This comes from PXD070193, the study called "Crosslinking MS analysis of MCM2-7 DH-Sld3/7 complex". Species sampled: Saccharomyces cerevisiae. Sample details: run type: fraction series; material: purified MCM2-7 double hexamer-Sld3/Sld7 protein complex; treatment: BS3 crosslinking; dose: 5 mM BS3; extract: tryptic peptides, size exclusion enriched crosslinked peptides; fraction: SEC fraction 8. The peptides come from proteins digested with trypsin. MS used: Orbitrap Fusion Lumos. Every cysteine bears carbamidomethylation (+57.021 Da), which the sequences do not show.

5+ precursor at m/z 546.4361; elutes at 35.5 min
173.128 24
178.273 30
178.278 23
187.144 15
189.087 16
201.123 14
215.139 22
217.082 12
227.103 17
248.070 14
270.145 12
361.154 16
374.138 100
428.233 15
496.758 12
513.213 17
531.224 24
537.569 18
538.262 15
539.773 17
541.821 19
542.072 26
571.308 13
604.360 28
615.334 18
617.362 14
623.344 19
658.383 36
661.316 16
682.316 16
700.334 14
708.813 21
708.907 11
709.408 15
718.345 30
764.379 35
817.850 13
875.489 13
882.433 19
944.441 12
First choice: SCLSTIESESSMANESNIGDESTKK plus an aluminium ion in place of three protons (+23.958 Da), site not determined
Reliability: possible
Precursor neutral mass: 2727.144 Da
Annotated peaks:
248.070	b2
361.154	b3
531.224	b5-H2O
539.773	y10++
708.813	y13++
764.379	y7
817.850	y15++